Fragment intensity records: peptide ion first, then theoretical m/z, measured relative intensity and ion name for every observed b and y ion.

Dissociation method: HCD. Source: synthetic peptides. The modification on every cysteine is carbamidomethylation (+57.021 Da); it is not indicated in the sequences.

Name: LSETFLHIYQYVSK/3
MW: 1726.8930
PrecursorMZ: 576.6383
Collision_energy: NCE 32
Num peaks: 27
147.1128 48 y1
201.1234 47 b2
234.1448 100 y2
312.6712 1 y5++
330.1660 1 b3
333.2133 25 y3
414.7162 1 b7++
431.2137 2 b4
496.2766 21 y4
519.2744 50 y8++
575.8164 21 y9++
578.2820 7 b5
624.3351 11 y5
649.3506 18 y10++
691.3661 5 b6
698.3508 1 b11++
699.8745 37 y11++
764.3958 36 y12++
787.3985 45 y6
807.9117 98 y13++
828.4250 14 b7
900.4825 34 y7
1037.5415 43 y8
1150.6255 11 y9
1297.6940 4 y10
1398.7416 2 y11
1581.7948 1 b13

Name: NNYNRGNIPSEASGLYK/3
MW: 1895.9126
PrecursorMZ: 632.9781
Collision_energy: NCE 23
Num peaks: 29
147.1128 2 y1
229.0931 9 b2
310.1761 2 y2
392.1565 3 b3
417.1861 19 b7++
473.7281 23 b8++
476.2427 100 y9++
480.2816 1 y4
522.2545 2 b9++
532.7848 5 y10++
565.7705 1 b10++
567.3137 4 y5
630.2918 1 b11++
638.3508 7 y6
662.3005 1 b5
665.8104 1 b12++
696.3675 1 y13++
709.3264 1 b13++
719.3220 2 b6
753.3890 12 y14++
767.3934 5 y7
794.3792 1 b15++
833.3649 26 b7
834.9207 27 y15++
854.4254 14 y8
891.9421 10 y16++
946.4490 37 b8
951.4782 71 y9
1064.5623 1 y10

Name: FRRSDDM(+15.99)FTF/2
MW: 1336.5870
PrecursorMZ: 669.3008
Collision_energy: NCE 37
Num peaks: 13
166.0863 15 y1
267.1339 17 y2
304.1768 2 b2
331.6721 43 b5++
389.1855 100 b6++
460.2779 3 b3
462.7032 5 b7++
536.2375 2 b8++
547.3099 1 b4
586.7613 2 b9++
595.7666 7 y9++
662.3369 6 b5
777.3638 4 b6

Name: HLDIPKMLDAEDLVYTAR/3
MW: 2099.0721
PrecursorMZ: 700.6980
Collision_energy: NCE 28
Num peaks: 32
246.1561 4 y2
251.1503 95 b2
347.2037 25 y3
352.7081 4 b6++
366.1772 30 b3
418.2284 26 b7++
419.2269 8 y7++
474.7704 32 b8++
479.2613 94 b4
510.2671 100 y4
532.2839 47 b9++
567.8024 15 b10++
576.3140 12 b5
609.3355 84 y5
632.3237 18 b11++
633.3223 3 y11++
689.8372 65 b12++
704.4090 20 b6
722.4196 65 y6
746.3792 34 b13++
795.9135 11 b14++
811.4163 87 y14++
835.4495 9 b7
837.4465 86 y7
867.9584 18 y15++
925.4719 59 y16++
966.4891 61 y8
982.0139 36 y17++
1037.5262 67 y9
1152.5531 72 y10
1265.6372 33 y11
1396.6777 12 y12

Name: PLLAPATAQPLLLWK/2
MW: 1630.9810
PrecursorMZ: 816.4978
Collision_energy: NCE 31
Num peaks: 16
147.1128 9 y1
211.1441 65 b2
324.2282 81 b3
333.1921 12 y2
395.2653 47 b4
446.2762 4 y3
563.3552 5 b6
619.3688 21 y11++
654.8873 8 y12++
769.4971 23 y6
863.4985 7 b9
968.5928 8 y8
1069.6405 8 y9
1237.7303 100 y11
1308.7675 20 y12
1421.8514 9 y13